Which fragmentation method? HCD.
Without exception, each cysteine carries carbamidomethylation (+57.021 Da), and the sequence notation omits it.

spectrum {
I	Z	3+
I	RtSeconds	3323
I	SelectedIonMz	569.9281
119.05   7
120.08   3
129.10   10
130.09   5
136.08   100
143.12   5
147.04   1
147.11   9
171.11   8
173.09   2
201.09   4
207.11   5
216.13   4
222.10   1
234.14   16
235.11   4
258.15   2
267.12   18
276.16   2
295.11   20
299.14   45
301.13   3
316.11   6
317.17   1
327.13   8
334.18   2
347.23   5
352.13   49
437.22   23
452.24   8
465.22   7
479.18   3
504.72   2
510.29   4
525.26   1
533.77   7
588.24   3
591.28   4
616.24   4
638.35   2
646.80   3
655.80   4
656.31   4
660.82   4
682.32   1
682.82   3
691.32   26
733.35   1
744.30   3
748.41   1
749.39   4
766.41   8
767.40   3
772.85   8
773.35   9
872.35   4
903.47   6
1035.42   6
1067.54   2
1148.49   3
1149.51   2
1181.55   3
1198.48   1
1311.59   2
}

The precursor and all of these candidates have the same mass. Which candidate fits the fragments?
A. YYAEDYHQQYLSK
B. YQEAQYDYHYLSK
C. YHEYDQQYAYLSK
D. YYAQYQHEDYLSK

A
Matched b and y ions stand at 16 for A, 6 for B, 7 for C and 9 for D.

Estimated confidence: secure
Explained peaks: y1-H2O = 129.10; y1-NH3 = 130.09; immonium Y = 136.08; y1 = 147.11; int. AE-CO = 173.09; int. AE = 201.09; int. YA-CO = 207.11; y2-H2O = 216.13; y2 = 234.14; int. YA = 235.11; a2 = 299.14; int. YH = 301.13; int. AED = 316.11; b2 = 327.13; y3 = 347.23; y7²⁺ = 452.24; int. YAED = 479.18; y4 = 510.29; y8-NH3²⁺ = 525.26; y8²⁺ = 533.77; y9²⁺ = 591.28; y5 = 638.35; y10-H2O²⁺ = 646.80; y10²⁺ = 655.80; y10²⁺ 13C = 656.31; y11-H2O²⁺ = 682.32; y11-NH3²⁺ = 682.82; y11²⁺ = 691.32; y6-NH3 = 749.39; y6 = 766.41; y12²⁺ = 772.85; y12²⁺ 13C = 773.35; y7 = 903.47; y9 = 1181.55; b9 = 1198.48